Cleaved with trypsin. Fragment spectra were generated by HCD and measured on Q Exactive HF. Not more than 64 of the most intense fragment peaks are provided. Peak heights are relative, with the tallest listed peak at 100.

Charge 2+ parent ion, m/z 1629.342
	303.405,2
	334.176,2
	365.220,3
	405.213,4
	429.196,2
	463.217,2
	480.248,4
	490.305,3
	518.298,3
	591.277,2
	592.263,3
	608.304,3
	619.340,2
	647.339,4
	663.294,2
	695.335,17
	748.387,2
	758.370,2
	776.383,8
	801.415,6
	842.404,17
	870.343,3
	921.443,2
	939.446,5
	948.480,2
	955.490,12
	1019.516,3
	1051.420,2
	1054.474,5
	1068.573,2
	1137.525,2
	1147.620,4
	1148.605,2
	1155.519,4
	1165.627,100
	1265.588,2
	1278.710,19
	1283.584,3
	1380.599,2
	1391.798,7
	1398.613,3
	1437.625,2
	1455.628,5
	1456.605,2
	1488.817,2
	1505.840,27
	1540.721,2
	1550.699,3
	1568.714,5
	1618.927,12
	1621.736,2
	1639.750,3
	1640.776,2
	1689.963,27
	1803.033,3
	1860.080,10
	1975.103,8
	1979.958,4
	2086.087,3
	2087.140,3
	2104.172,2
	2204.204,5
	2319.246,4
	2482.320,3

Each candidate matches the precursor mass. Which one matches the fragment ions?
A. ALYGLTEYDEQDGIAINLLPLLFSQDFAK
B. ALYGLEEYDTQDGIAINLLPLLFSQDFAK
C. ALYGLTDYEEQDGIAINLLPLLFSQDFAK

Option B, ALYGLEEYDTQDGIAINLLPLLFSQDFAK. Matched b and y ions by option: 27 for A, 32 for B and 26 for C.

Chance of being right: 0.99
Ions assigned: y3 365.220; y4 480.248; y5 608.304; y6 695.335; y7 842.404; y8 955.490; y9 1068.573; y10 1165.627; y11 1278.710; y12 1391.798; y13 1505.840; y14 1618.927; y15 1689.963; y16 1803.033; y17 1860.080; y18 1975.103; y20 2204.204; y21 2319.246; y22 2482.320; b4 405.213; b5 518.298; b6 647.339; b7 776.383; b8 939.446; b9 1054.474; b10 1155.519; b11 1283.584; b12 1398.613; b13 1455.628; b14 1568.714; b15 1639.750; b18 1979.958; y4-NH3 463.217; y5-NH3 591.277; y10-H2O 1147.620; y10-NH3 1148.605; y13-NH3 1488.817; b7-H2O 758.370; b8-H2O 921.443; b10-H2O 1137.525; b12-H2O 1380.599; b13-H2O 1437.625; b14-H2O 1550.699; b15-H2O 1621.736; a5 490.305; a7 748.387; a14 1540.721; int LYG 334.176; int GLEE 429.196